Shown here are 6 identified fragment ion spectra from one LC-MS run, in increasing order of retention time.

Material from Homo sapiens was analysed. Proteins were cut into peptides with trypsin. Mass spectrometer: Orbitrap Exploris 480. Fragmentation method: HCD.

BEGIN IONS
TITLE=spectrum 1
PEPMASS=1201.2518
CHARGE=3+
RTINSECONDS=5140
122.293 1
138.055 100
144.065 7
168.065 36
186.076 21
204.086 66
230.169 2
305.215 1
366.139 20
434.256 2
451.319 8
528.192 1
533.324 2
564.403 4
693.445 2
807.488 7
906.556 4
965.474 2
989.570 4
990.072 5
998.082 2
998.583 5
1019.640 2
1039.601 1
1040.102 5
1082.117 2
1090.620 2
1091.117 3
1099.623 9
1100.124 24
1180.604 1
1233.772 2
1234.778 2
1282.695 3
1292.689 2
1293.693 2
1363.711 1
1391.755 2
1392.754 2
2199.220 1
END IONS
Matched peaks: [(451.319, "y1"), (564.403, "y2"), (693.445, "y3"), (807.488, "y4"), (906.556, "y5"), (1019.640, "y6"), (1233.772, "y8"), (434.256, "b1"), (533.324, "b2"), (138.055, "ox HexNAc fragment"), (144.065, "ox HexNAc fragment"), (168.065, "ox HexNAc-2H2O"), (186.076, "ox HexNAc-H2O"), (204.086, "ox HexNAc"), (366.139, "ox HexHexNAc"), (528.192, "ox Hex2HexNAc"), (998.082, "Y0 2+"), (1099.623, "Y1 2+"), (305.215, "tag ion"), (1234.778, "y8 13C")]
Top hit: (+304.21)-EVNDTLLVNELK(+304.21) carrying about 1607 Da of N-glycan of unsettled composition
Conf.: 90%
Alternative assignments: none

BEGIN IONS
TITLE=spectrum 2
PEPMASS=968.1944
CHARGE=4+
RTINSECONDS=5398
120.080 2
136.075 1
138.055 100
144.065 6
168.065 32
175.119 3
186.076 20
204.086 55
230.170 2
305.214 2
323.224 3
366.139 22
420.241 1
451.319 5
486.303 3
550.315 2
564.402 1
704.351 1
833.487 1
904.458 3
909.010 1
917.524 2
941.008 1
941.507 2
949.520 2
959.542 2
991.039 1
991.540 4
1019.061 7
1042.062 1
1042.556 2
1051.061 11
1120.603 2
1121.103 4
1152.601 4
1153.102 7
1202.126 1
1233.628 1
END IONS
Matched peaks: [(175.119, "y1"), (486.303, "y4"), (833.487, "y7"), (1152.601, "b8"), (138.055, "ox HexNAc fragment"), (144.065, "ox HexNAc fragment"), (168.065, "ox HexNAc-2H2O"), (186.076, "ox HexNAc-H2O"), (204.086, "ox HexNAc"), (366.139, "ox HexHexNAc"), (949.520, "Y0 2+"), (1051.061, "Y1 2+"), (1233.628, "Y3 2+"), (120.080, "imm(F)"), (305.214, "tag ion")]
Top hit: (+304.21)-M(+15.99)IENGSLSFLPTLR carrying about 1972 Da of N-glycan of unsettled composition
Conf.: 90%
Alternative assignments: none

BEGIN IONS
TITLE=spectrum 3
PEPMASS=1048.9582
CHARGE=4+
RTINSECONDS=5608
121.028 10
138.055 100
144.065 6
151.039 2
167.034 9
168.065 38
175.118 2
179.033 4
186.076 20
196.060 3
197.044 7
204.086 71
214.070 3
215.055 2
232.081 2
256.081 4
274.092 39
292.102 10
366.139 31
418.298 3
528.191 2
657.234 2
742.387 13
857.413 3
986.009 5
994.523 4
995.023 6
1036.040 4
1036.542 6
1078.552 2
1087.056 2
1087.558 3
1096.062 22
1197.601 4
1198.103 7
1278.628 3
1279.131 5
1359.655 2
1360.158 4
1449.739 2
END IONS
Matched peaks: [(175.118, "y1"), (742.387, "y5"), (857.413, "y6"), (418.298, "b1"), (138.055, "ox HexNAc fragment"), (144.065, "ox HexNAc fragment"), (168.065, "ox HexNAc-2H2O"), (186.076, "ox HexNAc-H2O"), (204.086, "ox HexNAc"), (274.092, "ox NeuAc-H2O"), (292.102, "ox NeuAc"), (366.139, "ox HexHexNAc"), (528.191, "ox Hex2HexNAc"), (657.234, "ox HexHexNAcNeuAc"), (994.523, "Y0 2+"), (1096.062, "Y1 2+"), (1197.601, "Y2 2+"), (1278.628, "Y3 2+"), (1359.655, "Y4 2+"), (995.023, "Y0 2+ 13C"), (1198.103, "Y2 2+ 13C"), (1279.131, "Y3 2+ 13C"), (1360.158, "Y4 2+ 13C")]
Top hit: (+304.21)-LAN(+2204.77)LTQGEDQYYLR
Conf.: 90%
Alternative assignments: none
Monoisotopic mass: 4191.8060 Da; Bond coverage: 4 of 13

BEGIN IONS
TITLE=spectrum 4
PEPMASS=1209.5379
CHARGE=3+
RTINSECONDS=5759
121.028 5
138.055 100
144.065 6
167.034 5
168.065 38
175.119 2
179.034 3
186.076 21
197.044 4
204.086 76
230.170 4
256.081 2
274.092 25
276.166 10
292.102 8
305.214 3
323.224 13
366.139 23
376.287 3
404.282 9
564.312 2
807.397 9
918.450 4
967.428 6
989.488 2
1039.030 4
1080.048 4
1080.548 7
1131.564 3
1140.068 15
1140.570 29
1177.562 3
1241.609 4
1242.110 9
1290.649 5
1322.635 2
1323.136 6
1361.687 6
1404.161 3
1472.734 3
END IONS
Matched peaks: [(175.119, "y1"), (276.166, "y2"), (404.282, "b1"), (564.312, "b2"), (807.397, "b4"), (967.428, "b5"), (1177.562, "b7"), (1290.649, "b8"), (1361.687, "b9"), (376.287, "a1"), (138.055, "ox HexNAc fragment"), (144.065, "ox HexNAc fragment"), (168.065, "ox HexNAc-2H2O"), (186.076, "ox HexNAc-H2O"), (204.086, "ox HexNAc"), (274.092, "ox NeuAc-H2O"), (292.102, "ox NeuAc"), (366.139, "ox HexHexNAc"), (1140.068, "Y1 2+"), (1241.609, "Y2 2+"), (1322.635, "Y3 2+"), (305.214, "tag ion"), (1140.570, "Y1 2+ 13C"), (1242.110, "Y2 2+ 13C"), (1323.136, "Y3 2+ 13C")]
Top hit: (+304.21)-VC(+57.02)QDC(+57.02)PLLAPLN(+1548.54)DTR via the M+2 peak
Conf.: 90%
Alternative assignments: none
Monoisotopic mass: 3623.5913 Da; Bond coverage: 9 of 14

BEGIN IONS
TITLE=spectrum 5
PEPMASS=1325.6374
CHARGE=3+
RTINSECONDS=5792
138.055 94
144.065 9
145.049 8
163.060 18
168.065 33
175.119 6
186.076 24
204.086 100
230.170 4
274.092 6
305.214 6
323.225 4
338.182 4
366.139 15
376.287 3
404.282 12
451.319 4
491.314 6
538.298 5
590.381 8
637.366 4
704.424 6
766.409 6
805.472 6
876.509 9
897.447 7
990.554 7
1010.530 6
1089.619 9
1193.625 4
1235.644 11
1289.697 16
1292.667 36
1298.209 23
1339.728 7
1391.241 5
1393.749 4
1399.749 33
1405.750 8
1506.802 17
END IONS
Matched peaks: [(175.119, "y1"), (338.182, "y2"), (538.298, "y4"), (637.366, "y5"), (766.409, "y6"), (897.447, "y7"), (1010.530, "y8"), (1235.644, "y10"), (1292.667, "y11"), (1405.750, "y12"), (1506.802, "y13"), (404.282, "b1"), (491.314, "b2"), (590.381, "b3"), (704.424, "b4"), (805.472, "b5"), (876.509, "b6"), (990.554, "b7"), (1089.619, "b8"), (376.287, "a1"), (138.055, "ox HexNAc fragment"), (144.065, "ox HexNAc fragment"), (168.065, "ox HexNAc-2H2O"), (186.076, "ox HexNAc-H2O"), (204.086, "ox HexNAc"), (366.139, "ox HexHexNAc"), (1298.209, "Y0 2+"), (1399.749, "Y1 2+"), (305.214, "tag ion")]
Top hit: (+304.21)-VSVNTANVTLGPQLMEVTVYR with an N-glycan of about 1378 Da, composition not settled, taking the precursor as the M+1 isotope peak
Conf.: 90%
Alternative assignments: none

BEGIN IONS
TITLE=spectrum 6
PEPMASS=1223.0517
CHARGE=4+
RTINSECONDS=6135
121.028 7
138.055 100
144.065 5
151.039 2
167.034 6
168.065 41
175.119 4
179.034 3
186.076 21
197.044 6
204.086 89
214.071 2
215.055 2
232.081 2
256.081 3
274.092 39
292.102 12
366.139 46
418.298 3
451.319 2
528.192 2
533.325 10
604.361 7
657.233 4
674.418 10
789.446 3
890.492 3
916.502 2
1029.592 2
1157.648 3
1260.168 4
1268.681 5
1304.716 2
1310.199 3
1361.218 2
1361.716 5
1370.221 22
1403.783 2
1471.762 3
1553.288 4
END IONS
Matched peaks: [(175.119, "y1"), (674.418, "y6"), (789.446, "y7"), (890.492, "y8"), (418.298, "b1"), (533.325, "b2"), (604.361, "b3"), (916.502, "b6"), (1029.592, "b7"), (1157.648, "b8"), (1304.716, "b9"), (1403.783, "b10"), (138.055, "ox HexNAc fragment"), (144.065, "ox HexNAc fragment"), (168.065, "ox HexNAc-2H2O"), (186.076, "ox HexNAc-H2O"), (204.086, "ox HexNAc"), (366.139, "ox HexHexNAc"), (528.192, "ox Hex2HexNAc"), (1268.681, "Y0 2+"), (1370.221, "Y1 2+"), (1471.762, "Y2 2+")]
Top hit: (+304.21)-LDAPTNLQFVNETDSTVLVR plus an N-glycan near 2353 Da; its composition is open
Conf.: 90%
Alternative assignments: none